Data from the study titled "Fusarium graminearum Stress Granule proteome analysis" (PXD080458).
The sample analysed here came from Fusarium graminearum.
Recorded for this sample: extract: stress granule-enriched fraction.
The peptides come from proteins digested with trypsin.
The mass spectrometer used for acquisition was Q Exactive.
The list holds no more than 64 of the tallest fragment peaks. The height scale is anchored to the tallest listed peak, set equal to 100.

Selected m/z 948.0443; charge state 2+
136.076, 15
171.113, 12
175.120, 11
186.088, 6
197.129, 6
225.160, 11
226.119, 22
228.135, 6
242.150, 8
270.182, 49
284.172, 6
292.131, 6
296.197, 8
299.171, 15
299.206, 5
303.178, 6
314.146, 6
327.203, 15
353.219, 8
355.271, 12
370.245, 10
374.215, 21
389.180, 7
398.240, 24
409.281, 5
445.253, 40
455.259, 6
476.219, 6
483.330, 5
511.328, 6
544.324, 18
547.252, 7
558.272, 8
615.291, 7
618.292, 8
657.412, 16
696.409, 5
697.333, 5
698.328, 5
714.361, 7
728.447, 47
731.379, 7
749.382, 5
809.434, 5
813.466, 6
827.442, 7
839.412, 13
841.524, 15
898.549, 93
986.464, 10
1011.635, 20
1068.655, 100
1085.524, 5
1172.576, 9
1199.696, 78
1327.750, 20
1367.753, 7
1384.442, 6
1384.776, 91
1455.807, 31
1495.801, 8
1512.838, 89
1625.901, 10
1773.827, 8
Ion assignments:
171.113: b(2)
175.120: y(1)
186.088: GQ internal
228.135: GLG internal
242.150: IGA internal
270.182: b(3)
299.171: IGAG internal
303.178: y(2)
314.146: GAGQ internal
327.203: GVIG internal
374.215: y(3)
445.253: y(4)
483.330: a(6)
511.328: b(6)
544.324: y(5)
657.412: y(6)
696.409: b(8)
728.447: y(7)
809.434: b(9)-H2O
813.466: y(17)²⁺
827.442: b(9)
841.524: y(8)
898.549: y(9)
1011.635: y(10)
1068.655: y(11)
1199.696: y(12)
1327.750: y(13)
1367.753: y(14)-NH3
1384.776: y(14)
1455.807: y(15)
1495.801: y(16)-NH3
1512.838: y(16)
First choice: LGVIGAGQMGLGIALVAAQR
Confidence: 99%
Modified residues: none | Elemental formula: C83H147N25O23S | Bonds covered: 18 of 19 | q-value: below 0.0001 | Neutral mass: 1894.074 Da